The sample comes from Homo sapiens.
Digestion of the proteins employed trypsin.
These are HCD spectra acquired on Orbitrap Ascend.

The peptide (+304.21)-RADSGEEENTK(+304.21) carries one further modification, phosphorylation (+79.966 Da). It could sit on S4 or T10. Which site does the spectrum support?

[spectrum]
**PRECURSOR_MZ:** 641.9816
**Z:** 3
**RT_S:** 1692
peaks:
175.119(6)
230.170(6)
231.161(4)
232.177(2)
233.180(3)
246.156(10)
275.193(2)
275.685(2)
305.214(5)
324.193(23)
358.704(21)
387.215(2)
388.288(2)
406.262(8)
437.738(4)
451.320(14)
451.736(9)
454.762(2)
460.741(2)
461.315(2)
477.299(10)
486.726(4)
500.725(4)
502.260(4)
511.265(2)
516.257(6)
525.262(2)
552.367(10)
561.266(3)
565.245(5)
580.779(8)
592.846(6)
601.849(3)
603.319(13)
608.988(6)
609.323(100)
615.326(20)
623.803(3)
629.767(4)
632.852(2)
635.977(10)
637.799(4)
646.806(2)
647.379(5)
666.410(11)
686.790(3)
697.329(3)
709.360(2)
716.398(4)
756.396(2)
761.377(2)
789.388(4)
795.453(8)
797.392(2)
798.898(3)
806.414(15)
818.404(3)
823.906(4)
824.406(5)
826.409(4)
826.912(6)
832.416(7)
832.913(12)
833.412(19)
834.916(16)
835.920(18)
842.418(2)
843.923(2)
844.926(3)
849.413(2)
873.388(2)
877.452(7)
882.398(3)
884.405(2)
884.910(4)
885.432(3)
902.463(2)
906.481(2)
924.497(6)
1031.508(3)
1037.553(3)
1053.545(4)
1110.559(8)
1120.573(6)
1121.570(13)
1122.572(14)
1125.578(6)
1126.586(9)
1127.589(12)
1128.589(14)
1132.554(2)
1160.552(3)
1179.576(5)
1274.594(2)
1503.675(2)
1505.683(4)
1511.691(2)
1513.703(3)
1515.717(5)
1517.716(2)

y2 at 552.367, y3 at 666.410 and y7 at 1110.559 can be explained by S4 but not by T10. The site is S4, that is, (+304.21)-RADS(+79.97)GEEENTK(+304.21).

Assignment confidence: 0.99
Fragment annotation:
- 451.320: y1
- 552.367: y2
- 666.410: y3
- 795.453: y4
- 924.497: y5
- 1053.545: y6
- 1110.559: y7
- 461.315: b1
- 231.161: b1 2+
- 647.379: b3
- 324.193: b3 2+
- 500.725: b6 2+
- 565.245: b7 2+
- 629.767: b8 2+
- 686.790: b9 2+
- 906.481: y5-H2O
- 1179.576: y8-H3PO4
- 716.398: b4-H3PO4
- 358.704: b4-H3PO4 2+
- 387.215: b5-H3PO4 2+
- 902.463: b6-H3PO4
- 451.736: b6-H3PO4 2+
- 1031.508: b7-H3PO4
- 516.257: b7-H3PO4 2+
- 1160.552: b8-H3PO4
- 580.779: b8-H3PO4 2+
- 1274.594: b9-H3PO4
- 637.799: b9-H3PO4 2+
- 609.323: precursor-H3PO4 3+
- 635.977: precursor-H2O 3+
- 305.214: intact tag